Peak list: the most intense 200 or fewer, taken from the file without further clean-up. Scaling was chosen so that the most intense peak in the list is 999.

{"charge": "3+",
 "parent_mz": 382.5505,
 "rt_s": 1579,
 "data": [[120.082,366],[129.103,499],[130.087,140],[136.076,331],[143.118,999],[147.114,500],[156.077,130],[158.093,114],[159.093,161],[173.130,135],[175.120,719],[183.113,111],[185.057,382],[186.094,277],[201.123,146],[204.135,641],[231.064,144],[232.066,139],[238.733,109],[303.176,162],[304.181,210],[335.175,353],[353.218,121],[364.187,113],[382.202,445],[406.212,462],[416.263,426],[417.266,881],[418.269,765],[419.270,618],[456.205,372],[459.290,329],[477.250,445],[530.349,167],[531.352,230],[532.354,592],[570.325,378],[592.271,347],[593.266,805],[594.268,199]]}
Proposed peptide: KLEAQVAAMGK (99%)
Elemental formula: C49H88N14O15S; Error: +2.0 ppm; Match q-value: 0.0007; Source protein: Uncharacterized protein (BruAb1_0339, Q57F45); Location: 89-99; Taxon: Brucella abortus; Order not fixed by the main ion series: K1-Q5
Peaks accounted for: 147.114: y1; 204.135: y2; 335.175: y3; 406.212: y4; 477.250: y5; 570.325: b5; 129.103: y1-18; 130.087: y1-17; 353.218: b3-18

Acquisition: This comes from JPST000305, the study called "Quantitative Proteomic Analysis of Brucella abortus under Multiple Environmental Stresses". Organism: Brucella abortus. Experimental condition: strain: 104-M; material: cells. Proteins were subjected to digestion with trypsin. Spectra were acquired on Q Exactive.